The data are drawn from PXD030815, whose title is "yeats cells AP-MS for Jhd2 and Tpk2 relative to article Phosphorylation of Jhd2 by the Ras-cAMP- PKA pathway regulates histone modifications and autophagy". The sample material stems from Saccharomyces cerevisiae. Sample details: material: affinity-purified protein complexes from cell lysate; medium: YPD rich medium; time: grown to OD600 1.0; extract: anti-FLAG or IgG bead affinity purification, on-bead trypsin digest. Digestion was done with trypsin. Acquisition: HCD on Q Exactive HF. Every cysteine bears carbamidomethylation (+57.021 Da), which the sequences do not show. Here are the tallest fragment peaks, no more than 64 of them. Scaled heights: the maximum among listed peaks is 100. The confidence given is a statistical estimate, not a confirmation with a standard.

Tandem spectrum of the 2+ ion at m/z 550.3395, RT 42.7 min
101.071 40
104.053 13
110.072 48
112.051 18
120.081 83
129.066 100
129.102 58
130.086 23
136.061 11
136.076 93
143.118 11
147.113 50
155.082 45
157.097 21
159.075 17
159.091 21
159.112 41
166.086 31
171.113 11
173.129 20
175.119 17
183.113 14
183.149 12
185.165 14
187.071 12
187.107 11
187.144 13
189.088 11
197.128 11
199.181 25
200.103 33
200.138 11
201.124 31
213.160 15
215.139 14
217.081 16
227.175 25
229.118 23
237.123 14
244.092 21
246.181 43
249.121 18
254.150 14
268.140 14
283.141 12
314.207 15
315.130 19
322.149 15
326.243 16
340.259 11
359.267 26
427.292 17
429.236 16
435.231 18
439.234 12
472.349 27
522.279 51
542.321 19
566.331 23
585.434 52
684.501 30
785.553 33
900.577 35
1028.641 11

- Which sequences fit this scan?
  AGADTVLLIVK, probability 0.99

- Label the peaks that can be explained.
  a(2) at 101.071, b(2) at 129.066, y(1)-H2O at 129.102, y(1)-NH3 at 130.086, y(1) at 147.113, b(3) at 200.103, internal-GAD at 244.092, y(2) at 246.181, internal-TVL at 314.207, b(4) at 315.130, internal-VLL at 326.243, internal-LLI at 340.259, y(3) at 359.267, internal-TVLL at 427.292, internal-DTVL at 429.236, y(4) at 472.349, y(5) at 585.434, y(6) at 684.501, y(7) at 785.553, y(8) at 900.577, y(10) at 1028.641

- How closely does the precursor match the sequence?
  A theoretical m/z of 550.3397 puts the error at -0.4 ppm.

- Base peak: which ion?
  m/z 129.066 corresponds to b(2), i.e. the first 2 residues (AG), charge 1+.

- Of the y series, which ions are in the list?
  y1, y2, y3, y4, y5, y6, y7, y8 and y10.

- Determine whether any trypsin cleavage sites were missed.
  No site was missed.